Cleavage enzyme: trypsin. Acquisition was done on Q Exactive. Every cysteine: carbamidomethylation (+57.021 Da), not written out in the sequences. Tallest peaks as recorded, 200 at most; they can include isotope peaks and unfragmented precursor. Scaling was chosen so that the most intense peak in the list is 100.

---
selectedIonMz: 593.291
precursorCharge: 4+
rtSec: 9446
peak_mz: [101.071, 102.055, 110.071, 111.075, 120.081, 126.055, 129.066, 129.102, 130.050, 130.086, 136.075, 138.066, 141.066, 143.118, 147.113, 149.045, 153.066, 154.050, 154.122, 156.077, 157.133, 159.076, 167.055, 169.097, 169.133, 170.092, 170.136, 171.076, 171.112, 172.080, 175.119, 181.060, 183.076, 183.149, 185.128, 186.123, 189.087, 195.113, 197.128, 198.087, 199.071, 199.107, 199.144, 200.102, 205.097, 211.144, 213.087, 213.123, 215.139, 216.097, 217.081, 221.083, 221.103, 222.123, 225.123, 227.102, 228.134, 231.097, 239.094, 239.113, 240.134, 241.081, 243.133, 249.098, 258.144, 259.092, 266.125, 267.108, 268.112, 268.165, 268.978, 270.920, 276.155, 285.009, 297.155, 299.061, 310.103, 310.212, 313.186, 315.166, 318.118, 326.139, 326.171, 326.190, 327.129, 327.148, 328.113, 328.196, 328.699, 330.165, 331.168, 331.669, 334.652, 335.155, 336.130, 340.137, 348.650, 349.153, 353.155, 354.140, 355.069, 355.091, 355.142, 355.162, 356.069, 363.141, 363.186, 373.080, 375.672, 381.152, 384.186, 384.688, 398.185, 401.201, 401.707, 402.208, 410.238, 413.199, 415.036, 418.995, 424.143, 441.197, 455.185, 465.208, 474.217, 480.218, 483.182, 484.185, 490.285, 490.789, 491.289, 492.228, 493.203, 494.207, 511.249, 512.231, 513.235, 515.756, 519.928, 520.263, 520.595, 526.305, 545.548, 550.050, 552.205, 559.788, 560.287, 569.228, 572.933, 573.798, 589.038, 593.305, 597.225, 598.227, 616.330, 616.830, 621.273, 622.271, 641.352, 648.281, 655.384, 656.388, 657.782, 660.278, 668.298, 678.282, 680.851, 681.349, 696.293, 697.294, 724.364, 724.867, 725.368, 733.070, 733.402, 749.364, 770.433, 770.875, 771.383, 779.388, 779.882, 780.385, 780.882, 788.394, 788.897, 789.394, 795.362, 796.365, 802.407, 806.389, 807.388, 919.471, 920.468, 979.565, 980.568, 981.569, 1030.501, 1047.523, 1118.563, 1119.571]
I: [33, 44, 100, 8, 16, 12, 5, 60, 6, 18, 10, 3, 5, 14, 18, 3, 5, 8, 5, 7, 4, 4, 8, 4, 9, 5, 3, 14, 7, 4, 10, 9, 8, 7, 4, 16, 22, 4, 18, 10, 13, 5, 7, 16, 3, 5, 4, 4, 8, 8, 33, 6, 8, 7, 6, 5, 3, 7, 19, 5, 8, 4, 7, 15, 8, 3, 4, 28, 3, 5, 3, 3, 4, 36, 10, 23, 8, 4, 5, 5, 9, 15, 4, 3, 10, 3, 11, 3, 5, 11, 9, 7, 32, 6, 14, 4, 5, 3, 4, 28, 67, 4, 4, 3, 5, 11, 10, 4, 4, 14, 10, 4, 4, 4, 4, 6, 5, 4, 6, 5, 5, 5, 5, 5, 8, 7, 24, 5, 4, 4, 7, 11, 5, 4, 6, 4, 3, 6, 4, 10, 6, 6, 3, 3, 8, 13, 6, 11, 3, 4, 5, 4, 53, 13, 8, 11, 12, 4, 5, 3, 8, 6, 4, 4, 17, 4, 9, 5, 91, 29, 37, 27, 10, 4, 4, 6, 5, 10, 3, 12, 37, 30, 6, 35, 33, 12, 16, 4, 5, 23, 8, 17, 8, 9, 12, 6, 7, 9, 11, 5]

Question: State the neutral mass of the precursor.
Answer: (m/z − 1.00728) × 4 = 2369.135 Da.

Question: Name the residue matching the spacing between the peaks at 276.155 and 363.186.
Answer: The step is 87.031; serine (S) has residue mass 87.032 and matches it.

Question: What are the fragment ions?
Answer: {"147.113": "y1", "276.155": "y2", "363.186": "y3", "492.228": "y4", "621.273": "y5", "749.364": "y6", "806.389": "y7", "919.471": "y8", "1047.523": "y9", "1118.563": "y10", "559.788": "y10^2", "616.330": "y11^2", "680.851": "y12^2", "724.364": "y13^2", "788.394": "y14^2", "217.081": "b2", "354.140": "b3", "483.182": "b4", "597.225": "b5", "696.293": "b6", "348.650": "b6^2", "795.362": "b7", "398.185": "b7^2", "129.102": "y1-H2O", "130.086": "y1-NH3", "258.144": "y2-H2O", "474.217": "y4-H2O", "1030.501": "y9-NH3", "515.756": "y9-NH3^2", "779.388": "y14-H2O^2", "779.882": "y14-NH3^2", "199.071": "b2-H2O", "336.130": "b3-H2O", "678.282": "b6-H2O", "340.137": "b6-NH3^2", "189.087": "a2", "455.185": "a4", "569.228": "a5", "668.298": "a6", "589.038": "parent-NH3^4", "143.118": "int LG-CO", "157.133": "int LA-CO", "171.112": "int LG", "185.128": "int LA", "186.123": "int GK", "198.087": "int QS-H2O", "199.144": "int VV", "200.102": "int AQ", "215.139": "int EL-CO", "216.097": "int QS", "225.123": "int EL-H2O", "228.134": "int VQ", "231.097": "int EE-CO", "239.113": "int EH-CO", "241.081": "int EE-H2O", "243.133": "int EL", "249.098": "int EH-H2O", "259.092": "int EE", "267.108": "int EH", "297.155": "int VQS-H2O", "313.186": "int NVV", "315.166": "int VQS", "330.165": "int SEL", "363.141": "int HEN-H2O", "381.152": "int HEN", "401.201": "int SELA", "480.218": "int HENV", "101.071": "imm Q", "102.055": "imm E", "110.071": "imm H", "111.075": "imm H+i", "268.112": "int EH+i", "349.153": "b6^2+i", "355.142": "b3+i", "484.185": "b4+i", "560.287": "y10^2+i", "598.227": "b5+i", "616.830": "y11^2+i", "622.271": "y5+i", "681.349": "y12^2+i", "697.294": "b6+i", "724.867": "y13^2+i", "725.368": "y13^2+2i", "780.385": "y14-NH3^2+i", "780.882": "y14-NH3^2+2i", "788.897": "y14^2+i", "789.394": "y14^2+2i", "796.365": "b7+i", "807.388": "y7+i", "920.468": "y8+i", "1119.571": "y10+i"}

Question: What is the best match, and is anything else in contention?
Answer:
1) SEHENVVQSELAQLGKEESEK (confidence 99%)

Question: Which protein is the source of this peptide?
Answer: Nuclear anchorage defective protein ANC-1, putative (Bm11366, A0A4E9FIL2), residues 1838 to 1858; it is shared, with other genes numbering 1.

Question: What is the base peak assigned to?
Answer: m/z 110.071 is labelled imm H, which refers to the immonium ion of histidine.

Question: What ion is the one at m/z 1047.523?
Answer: m/z 1047.523 is identified as y9, representing the last 9 residues (QLGKEESEK), charge 1+.